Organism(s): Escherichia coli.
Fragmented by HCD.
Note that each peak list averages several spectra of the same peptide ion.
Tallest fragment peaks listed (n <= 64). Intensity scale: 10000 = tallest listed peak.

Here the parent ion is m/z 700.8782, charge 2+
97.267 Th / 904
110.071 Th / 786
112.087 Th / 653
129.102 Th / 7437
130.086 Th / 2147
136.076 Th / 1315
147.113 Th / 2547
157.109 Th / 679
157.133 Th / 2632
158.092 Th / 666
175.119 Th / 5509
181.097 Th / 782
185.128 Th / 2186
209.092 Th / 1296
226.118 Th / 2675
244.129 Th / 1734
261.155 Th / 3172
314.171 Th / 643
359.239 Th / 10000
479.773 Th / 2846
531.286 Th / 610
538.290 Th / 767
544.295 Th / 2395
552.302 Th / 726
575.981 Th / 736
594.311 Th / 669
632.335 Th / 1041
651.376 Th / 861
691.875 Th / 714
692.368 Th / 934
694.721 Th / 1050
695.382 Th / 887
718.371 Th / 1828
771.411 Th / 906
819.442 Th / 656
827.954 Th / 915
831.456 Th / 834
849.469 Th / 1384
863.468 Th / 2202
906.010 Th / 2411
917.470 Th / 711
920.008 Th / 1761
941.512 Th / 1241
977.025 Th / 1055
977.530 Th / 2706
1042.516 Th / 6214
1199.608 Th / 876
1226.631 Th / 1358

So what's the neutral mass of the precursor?
Computed: 1399.742 Da. Method: (m/z − 1.00728) × 2.

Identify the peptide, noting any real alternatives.
ALEEGIRTGDLAR (prob. 99%)

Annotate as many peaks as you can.
mz,ion
175.119,y1
359.239,y3
531.286,y5
632.335,y6
479.773,y9^2
544.295,y10^2
185.128,b2
314.171,b3
1042.516,b10
1226.631,b12
157.109,y1-H2O
158.092,y1-NH3
771.411,y7-NH3
941.512,y9-NH3
1199.608,y11-NH3
157.133,a2
691.875,parent-H2O^2
692.368,parent-NH3^2
112.087,R-NH3 immonium

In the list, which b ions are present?
b2, b3, b10 and b12.